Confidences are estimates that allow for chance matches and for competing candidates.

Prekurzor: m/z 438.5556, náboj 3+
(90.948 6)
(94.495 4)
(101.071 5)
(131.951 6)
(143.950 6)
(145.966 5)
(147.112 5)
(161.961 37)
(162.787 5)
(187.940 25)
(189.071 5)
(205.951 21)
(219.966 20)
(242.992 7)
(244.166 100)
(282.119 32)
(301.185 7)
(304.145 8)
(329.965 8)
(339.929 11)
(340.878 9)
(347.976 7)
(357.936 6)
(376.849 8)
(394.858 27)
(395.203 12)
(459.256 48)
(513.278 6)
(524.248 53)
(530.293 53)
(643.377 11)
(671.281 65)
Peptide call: (cam)-SHIEM(ox)LASQPK (confidence 50%) / SH(cam)IEM(ox)LASQPK (confidence 25%)
Precursor neutral mass: 1312.645 Da
Marked peaks (top candidate): [(244.166, "y2"), (671.281, "b5"), (524.248, "b4"), (530.293, "y5"), (459.256, "y4"), (282.119, "b2"), (395.203, "b3"), (643.377, "y6"), (147.112, "y1"), (101.071, "imm. Q")]

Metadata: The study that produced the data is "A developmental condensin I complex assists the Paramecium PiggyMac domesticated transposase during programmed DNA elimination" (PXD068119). Taxon: Paramecium tetraurelia. Digestion of the proteins employed trypsin. The instrument in this experiment was timsTOF Pro 2.